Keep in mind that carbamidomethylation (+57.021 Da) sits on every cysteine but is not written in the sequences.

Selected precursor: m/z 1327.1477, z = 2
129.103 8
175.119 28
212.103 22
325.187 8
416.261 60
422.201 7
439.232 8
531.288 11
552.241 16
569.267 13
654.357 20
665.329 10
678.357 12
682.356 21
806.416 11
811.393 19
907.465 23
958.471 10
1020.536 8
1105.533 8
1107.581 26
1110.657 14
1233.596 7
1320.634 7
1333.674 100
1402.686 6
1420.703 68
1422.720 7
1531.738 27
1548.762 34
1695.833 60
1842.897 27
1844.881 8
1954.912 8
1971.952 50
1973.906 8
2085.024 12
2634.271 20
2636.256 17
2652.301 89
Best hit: KDGGPNIEFFQSPESLTQFDQIR (firm, 99%)
PTMs: none
Formula: C118H177N31O39
Theoretical neutral mass: 2652.2820 Da
Error: -0.4 ppm
Matched intensity: 80%
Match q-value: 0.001
Marked peaks:
- y(1), 175.12
- y(3), 416.26
- y(4), 531.29
- y(5), 678.36
- y(6), 806.42
- y(7), 907.47
- y(8), 1020.54
- y(9), 1107.58
- y(11), 1333.67
- y(12), 1420.70
- y(13), 1548.76
- y(14), 1695.83
- y(15), 1842.90
- y(16), 1971.95
- y(17), 2085.02
- b(6), 569.27
- b(7), 682.36
- b(8), 811.39
- b(9), 958.47
- b(10), 1105.53
- b(11), 1233.60
- b(12), 1320.63
- y(12)-H2O, 1402.69
- y(13)-NH3, 1531.74
- y(16)-NH3, 1954.91
- b(6)-NH3, 552.24
- b(7)-NH3, 665.33
- a(7), 654.36
- int(PN), 212.10
- int(PNI), 325.19

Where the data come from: The study's record names Spodoptera frugiperda and Trichoplusia ni. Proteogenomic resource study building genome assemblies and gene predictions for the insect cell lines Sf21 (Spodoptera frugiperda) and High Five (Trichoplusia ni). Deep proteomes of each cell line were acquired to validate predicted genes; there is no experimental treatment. Sample conditions: strain: Sf21; material: cells; extract: tryptic peptides, high pH reversed-phase prefractionated; method: MaxQuant Andromeda peak list, HCD FTMS. Digestion: trypsin. Where isotope peaks gave a fragment's charge, it was converted to its singly charged m/z.